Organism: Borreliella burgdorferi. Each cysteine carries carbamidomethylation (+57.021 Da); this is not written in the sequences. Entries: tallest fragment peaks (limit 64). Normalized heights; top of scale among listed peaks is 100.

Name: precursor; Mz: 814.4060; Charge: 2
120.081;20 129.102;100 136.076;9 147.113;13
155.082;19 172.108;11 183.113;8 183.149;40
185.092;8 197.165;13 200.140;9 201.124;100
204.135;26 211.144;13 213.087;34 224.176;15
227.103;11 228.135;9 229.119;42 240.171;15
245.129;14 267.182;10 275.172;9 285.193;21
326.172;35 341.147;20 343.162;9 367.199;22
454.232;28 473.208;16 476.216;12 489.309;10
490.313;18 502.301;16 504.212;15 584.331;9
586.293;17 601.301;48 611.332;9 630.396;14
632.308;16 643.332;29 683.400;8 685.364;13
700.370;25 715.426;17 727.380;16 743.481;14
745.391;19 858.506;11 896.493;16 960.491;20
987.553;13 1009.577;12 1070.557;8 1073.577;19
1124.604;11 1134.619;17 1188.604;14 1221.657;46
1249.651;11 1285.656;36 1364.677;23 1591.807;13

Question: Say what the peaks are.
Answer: y1 = 147.11, y2 = 204.14, y3 = 367.20, y4 = 454.23, y5 = 601.30, y6 = 700.37, y8 = 960.49, y9 = 1073.58, y10 = 1188.60, y11 = 1285.66, y11++ = 643.33, b2 = 229.12, b3 = 343.16, y1-H2O = 129.10, y8-CH4SO = 896.49, y9-CH4SO = 1009.58, y10-CH4SO = 1124.60, y10-NH3++ = 586.29, y11-CH4SO = 1221.66, y11-CH4SO++ = 611.33, a2 = 201.12, int. PDL = 326.17, int. PDLM[+15.9949] = 473.21, int. PDLM[+15.9949]LV = 685.36, F immonium = 120.08, Y immonium = 136.08

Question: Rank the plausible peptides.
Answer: {"DLNPDLM[+15.9949]LVFSYGK": "99%"}

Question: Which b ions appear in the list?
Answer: b2 and b3.

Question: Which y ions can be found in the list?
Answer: y1, y2, y3, y4, y5, y6, y8, y9, y10 and y11.

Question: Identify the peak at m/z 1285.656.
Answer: That peak, m/z 1285.656, is y11: the last 11 residues (PDLMLVFSYGK), charge 1+.

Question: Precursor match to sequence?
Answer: A theoretical m/z of 814.4054 puts the error at +0.7 ppm.